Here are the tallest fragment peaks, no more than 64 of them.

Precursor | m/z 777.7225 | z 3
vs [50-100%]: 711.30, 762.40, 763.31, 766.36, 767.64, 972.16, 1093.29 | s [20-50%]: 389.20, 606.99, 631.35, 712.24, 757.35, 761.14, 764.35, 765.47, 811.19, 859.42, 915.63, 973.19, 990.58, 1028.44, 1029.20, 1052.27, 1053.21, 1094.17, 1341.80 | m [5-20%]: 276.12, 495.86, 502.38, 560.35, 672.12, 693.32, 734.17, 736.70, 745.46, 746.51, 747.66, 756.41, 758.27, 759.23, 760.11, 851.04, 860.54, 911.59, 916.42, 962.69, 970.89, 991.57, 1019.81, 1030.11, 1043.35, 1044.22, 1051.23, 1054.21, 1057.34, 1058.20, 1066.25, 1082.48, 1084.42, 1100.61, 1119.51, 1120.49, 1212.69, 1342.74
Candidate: ISYEAFSTSLLEMNNELLEK
Match probability: 0.99
PTMs: none; Elemental formula: C103H163N23O36S; Explained intensity: 45%; Bond coverage: 12 of 19; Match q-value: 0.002; Neutral mass: 2330.146 Da; Peptide ends: one end was not made by the enzyme; Order taken from the database: I1-S2, Y3-F6, T8-L11
Peaks accounted for: y2 = 276.12, y3 = 389.20, y4 = 502.38, y5 = 631.35, y6 = 745.46, y7 = 859.42, y8 = 990.58, y8^2 = 495.86, y9 = 1119.51, y9^2 = 560.35, y13^2 = 767.64, y14^2 = 811.19, y18^2 = 1066.25, b6 = 711.30, b11 = 1212.69, b11^2 = 606.99, b13^2 = 736.70, b15^2 = 851.04, b16^2 = 915.63, b17^2 = 972.16, b18^2 = 1028.44, b19^2 = 1093.29, y19-H2O^2 = 1100.61, b6-H2O = 693.32, b6 M+1 = 712.24, y7 M+1 = 860.54, y8 M+1 = 991.57, y9 M+1 = 1120.49

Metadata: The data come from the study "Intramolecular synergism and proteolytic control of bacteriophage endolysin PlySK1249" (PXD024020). Organisms in this study: Streptococcus agalactiae FSL S3-026 and Streptococcus dysgalactiae subsp. equisimilis SK1249. The proteins were cleaved with trypsin. Fragment tolerance: 0.5 m/z.